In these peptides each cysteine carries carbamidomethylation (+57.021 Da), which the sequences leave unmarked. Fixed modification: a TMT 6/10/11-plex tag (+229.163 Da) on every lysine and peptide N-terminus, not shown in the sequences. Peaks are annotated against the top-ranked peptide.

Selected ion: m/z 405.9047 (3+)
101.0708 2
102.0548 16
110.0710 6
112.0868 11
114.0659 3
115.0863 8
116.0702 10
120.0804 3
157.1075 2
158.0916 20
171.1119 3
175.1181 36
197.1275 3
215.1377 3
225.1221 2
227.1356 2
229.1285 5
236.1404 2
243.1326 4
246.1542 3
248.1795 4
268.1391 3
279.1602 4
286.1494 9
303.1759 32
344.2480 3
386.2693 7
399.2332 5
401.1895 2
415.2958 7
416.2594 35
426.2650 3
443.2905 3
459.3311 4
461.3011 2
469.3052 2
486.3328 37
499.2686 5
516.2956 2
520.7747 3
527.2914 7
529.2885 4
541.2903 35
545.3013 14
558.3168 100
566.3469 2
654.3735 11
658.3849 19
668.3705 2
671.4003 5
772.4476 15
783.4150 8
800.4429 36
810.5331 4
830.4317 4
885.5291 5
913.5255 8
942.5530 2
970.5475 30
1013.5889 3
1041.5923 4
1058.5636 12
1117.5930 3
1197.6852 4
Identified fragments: 175.1181 -> y1 +R, 246.1542 -> y2 +A, 303.1759 -> y3 +G, 416.2594 -> y4 +L, 545.3013 -> y5 +E, 658.3849 -> y6 +L, 830.4317 -> y8 +GD, 386.2693 -> b1 +R, 443.2905 -> b2 +G, 558.3168 -> b3 +D, 671.4003 -> b4 +L, 800.4429 -> b5 +E, 913.5255 -> b6 +L, 970.5475 -> b7 +G, 1041.5923 -> b8 +A, 157.1075 -> y1-H2O, 158.0916 -> y1-NH3, 229.1285 -> y2-NH3, 286.1494 -> y3-NH3, 399.2332 -> y4-NH3, 527.2914 -> y5-H2O, 426.2650 -> b2-NH3, 541.2903 -> b3-NH3, 654.3735 -> b4-NH3, 783.4150 -> b5-NH3, 415.2958 -> a2, 772.4476 -> a5, 885.5291 -> a6, 942.5530 -> a7, 1013.5889 -> a8, 171.1119 -> int LG, 215.1377 -> int LE-CO, 225.1221 -> int LE-H2O, 243.1326 -> int LE, 102.0548 -> imm E, 112.0868 -> imm R-NH3
Top candidate: RGDLELGAR
ID confidence: 0.99
Modified residues: only the fixed ones
Precursor mass error: -0.9 ppm
Share of listed intensity explained: 78%
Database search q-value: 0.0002
Source protein: MICOS complex subunit MIC60 (NEMVEDRAFT_v1g50774, A7SYX7)
Residues: 483-491
Organism: Nematostella vectensis
Residues the ladder does not order: none

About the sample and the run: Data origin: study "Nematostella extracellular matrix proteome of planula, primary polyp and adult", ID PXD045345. The origin of the sample is Nematostella vectensis. Experimental condition: material: decellularized mesoglea (extracellular matrix). The enzyme used for digestion was trypsin. Acquisition instrument: Q Exactive.